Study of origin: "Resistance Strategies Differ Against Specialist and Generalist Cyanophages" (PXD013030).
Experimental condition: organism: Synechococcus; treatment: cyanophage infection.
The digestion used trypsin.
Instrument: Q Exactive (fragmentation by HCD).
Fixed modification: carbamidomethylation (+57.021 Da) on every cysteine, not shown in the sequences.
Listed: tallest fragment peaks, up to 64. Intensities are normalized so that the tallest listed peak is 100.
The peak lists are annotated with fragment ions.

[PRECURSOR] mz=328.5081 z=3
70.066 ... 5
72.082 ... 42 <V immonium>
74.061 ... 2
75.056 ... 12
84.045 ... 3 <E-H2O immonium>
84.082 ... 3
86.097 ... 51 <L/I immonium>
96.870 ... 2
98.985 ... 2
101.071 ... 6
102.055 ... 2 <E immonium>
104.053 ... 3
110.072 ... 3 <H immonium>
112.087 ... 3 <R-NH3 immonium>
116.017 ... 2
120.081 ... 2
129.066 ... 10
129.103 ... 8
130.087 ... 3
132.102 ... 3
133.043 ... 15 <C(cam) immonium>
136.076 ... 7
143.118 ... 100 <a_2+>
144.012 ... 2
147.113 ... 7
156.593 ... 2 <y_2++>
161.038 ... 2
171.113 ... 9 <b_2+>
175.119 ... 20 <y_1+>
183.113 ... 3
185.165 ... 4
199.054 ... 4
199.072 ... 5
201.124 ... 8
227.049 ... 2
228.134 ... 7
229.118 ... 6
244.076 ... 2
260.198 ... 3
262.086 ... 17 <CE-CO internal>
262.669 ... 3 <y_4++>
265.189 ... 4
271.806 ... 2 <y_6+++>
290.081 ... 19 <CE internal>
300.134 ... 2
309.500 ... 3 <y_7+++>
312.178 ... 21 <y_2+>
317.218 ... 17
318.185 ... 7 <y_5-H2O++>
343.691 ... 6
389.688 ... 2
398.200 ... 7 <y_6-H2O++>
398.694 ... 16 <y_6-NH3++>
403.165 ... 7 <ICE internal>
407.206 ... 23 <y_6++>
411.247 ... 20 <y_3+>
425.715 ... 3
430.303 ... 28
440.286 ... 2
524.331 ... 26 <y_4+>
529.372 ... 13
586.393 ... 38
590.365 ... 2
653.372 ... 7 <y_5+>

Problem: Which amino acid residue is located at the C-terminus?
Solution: Residue: arginine (R).

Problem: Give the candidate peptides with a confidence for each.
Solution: GICELVHR
P(correct): 99%
Also possible: n/a
Further peaks fit a co-eluting peptide: AGVLGLK, 2+, precursor 329.22. Ions: b_2+ 129.066, y_1+ 147.113, b_3+ 228.134, y_2+ 260.198, y_3+ 317.218, y_4+ 430.303, y_5+ 529.372, y_6+ 586.393